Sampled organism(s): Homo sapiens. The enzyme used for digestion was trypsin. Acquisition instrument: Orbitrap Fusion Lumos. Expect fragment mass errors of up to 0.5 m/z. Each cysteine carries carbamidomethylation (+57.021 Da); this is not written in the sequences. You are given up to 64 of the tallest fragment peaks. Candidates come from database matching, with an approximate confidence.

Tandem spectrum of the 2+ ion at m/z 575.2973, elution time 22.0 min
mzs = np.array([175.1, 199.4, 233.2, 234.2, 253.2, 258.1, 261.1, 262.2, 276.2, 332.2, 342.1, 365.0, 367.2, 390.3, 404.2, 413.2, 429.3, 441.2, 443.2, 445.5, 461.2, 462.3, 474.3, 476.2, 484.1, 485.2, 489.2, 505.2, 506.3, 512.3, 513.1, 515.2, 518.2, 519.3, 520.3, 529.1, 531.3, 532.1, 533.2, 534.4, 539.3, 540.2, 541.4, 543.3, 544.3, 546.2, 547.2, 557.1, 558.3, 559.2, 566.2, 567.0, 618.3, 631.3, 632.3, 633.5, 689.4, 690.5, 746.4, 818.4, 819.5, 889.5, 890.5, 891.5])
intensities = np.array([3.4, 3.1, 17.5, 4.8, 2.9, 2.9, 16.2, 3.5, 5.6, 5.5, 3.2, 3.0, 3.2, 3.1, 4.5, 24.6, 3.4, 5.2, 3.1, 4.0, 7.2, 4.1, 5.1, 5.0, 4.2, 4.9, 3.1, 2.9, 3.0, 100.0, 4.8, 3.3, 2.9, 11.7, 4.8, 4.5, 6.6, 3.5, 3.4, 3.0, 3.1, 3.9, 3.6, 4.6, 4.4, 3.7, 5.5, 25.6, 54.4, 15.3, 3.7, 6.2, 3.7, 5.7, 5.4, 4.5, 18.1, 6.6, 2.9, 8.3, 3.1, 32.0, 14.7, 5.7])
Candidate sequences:
  FIAEGIDQTR - almost certain, 99%
Modifications: none
Matched intensity: 32%
Backbone bonds with an ion: 8 of 9
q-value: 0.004
From protein: Isoleucine--tRNA ligase, cytoplasmic (IARS1, P41252)
Location: 556-565
Species: Homo sapiens
Cleavage: one end was not made by the enzyme
Order taken from the database: F1-I2
Explained peaks: {"y1": 175.1, "a2": 233.2, "y2-H2O": 258.1, "b2": 261.1, "y2": 276.2, "b3": 332.2, "y3": 404.2, "b4-H2O": 443.2, "b4": 461.2, "b5": 518.2, "y4": 519.3, "y4 isotope": 520.3, "b6": 631.3, "y6": 689.4, "y6 isotope": 690.5, "b7": 746.4, "y7": 818.4, "y7 isotope": 819.5, "y8": 889.5, "y8 isotope": 890.5}